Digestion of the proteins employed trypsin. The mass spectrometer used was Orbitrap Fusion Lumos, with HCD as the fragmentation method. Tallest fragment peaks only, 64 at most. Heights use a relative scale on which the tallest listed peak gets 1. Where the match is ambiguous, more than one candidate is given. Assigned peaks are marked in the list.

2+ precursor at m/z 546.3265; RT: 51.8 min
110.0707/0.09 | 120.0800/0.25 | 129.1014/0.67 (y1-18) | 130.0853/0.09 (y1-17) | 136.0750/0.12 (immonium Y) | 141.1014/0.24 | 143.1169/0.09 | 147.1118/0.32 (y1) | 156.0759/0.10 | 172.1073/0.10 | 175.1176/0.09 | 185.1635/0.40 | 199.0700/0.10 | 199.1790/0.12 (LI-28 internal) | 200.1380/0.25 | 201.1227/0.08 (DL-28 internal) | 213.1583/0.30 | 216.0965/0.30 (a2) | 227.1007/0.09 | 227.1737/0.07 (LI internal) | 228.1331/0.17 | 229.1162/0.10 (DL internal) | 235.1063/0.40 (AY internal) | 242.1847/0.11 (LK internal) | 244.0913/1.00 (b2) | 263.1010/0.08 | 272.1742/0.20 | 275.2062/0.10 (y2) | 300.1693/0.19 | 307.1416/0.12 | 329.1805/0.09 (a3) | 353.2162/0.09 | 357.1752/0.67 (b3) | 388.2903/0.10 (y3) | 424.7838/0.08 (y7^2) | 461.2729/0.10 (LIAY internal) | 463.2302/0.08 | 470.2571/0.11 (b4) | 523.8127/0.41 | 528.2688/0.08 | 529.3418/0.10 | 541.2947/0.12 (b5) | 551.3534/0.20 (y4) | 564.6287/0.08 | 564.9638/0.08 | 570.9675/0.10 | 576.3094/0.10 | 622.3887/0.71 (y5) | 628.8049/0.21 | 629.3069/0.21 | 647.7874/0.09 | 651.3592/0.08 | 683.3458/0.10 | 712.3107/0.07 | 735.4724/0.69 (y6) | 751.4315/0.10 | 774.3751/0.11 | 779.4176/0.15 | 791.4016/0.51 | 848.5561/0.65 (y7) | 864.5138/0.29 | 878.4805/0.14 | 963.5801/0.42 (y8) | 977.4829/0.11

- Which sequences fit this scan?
  [Carbamidomethyl]-ADLIAYLKK
Probability: 85%

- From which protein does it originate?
  Cytochrome c (CYCS, P99999), residues 93 to 101.